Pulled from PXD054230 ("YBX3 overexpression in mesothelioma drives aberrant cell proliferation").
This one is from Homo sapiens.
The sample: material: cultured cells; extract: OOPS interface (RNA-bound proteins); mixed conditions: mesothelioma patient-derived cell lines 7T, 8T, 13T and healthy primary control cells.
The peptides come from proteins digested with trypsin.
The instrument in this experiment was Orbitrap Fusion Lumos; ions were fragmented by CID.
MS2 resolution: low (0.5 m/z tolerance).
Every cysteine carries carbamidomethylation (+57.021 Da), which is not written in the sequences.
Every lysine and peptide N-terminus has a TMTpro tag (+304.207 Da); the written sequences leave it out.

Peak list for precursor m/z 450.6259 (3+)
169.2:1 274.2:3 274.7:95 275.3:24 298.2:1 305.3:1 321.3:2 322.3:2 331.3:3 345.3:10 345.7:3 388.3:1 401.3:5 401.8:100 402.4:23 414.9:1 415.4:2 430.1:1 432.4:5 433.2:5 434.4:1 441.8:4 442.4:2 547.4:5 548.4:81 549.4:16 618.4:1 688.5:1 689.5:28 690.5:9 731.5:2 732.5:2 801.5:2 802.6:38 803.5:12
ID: ELAALPK
Chance of being right: 0.99
Modifications: only the fixed ones
Theoretical neutral mass: 1348.8575 Da
Error: -1.2 ppm
Bonds covered: 4 of 6
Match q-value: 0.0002
Protein match: Leucine-rich repeat-containing protein 59 (LRRC59, Q96AG4)
Residues: 34-40
Taxon: Homo sapiens
Order taken from the database: E1-L2, P6-K7
Interpreted peaks: 274.7 = y2++, 331.3 = y3++, 345.3 = b4++, 401.8 = b5++, 402.4 = y5++, 547.4 = b2, 548.4 = y2, 549.4 = y2 13C, 618.4 = b3, 689.5 = b4, 690.5 = b4 13C, 802.6 = b5, 803.5 = b5 13C